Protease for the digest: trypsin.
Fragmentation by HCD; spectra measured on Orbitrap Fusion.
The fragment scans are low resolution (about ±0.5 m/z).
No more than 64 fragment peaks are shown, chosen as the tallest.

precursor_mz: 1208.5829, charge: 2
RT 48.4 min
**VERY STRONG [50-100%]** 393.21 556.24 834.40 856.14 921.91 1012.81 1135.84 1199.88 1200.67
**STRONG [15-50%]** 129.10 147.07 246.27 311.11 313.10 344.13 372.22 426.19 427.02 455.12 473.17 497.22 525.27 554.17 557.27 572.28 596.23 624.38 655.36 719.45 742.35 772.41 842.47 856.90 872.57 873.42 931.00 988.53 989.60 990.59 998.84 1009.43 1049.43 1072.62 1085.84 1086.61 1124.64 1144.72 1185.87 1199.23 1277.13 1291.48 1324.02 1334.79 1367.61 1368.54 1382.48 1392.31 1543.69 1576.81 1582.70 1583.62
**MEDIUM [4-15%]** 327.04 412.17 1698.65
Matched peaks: 147.07 y1, 246.27 y2, 393.21 y3, 556.24 y4, 655.36 y5, 742.35 y6, 873.42 y7, 988.53 y8, 1367.61 y12, 1582.70 y14, 1072.62 y19²⁺, 1144.72 y21²⁺, 372.22 b4, 473.17 b5, 572.28 b6, 719.45 b7, 834.40 b8, 1049.43 b10, 1291.48 b13, 1543.69 b15, 772.41 b15²⁺, 931.00 b18²⁺, 129.10 y1-H2O, 455.12 b5-H2O, 344.13 a4, 554.17 b6-H2O or b11²⁺, 1199.88 p-H2O²⁺, 557.27 y4 13C, 1368.54 y12 13C, 1583.62 y14 13C
Best hit: KGSVTVFDSQGNAHDMSVYFVK, almost certain
Mods: none | Chemical formula: C107H162N28O34S | Calculated mass: 2415.1529 Da | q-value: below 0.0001 | Precursor neutral mass: 2415.151 Da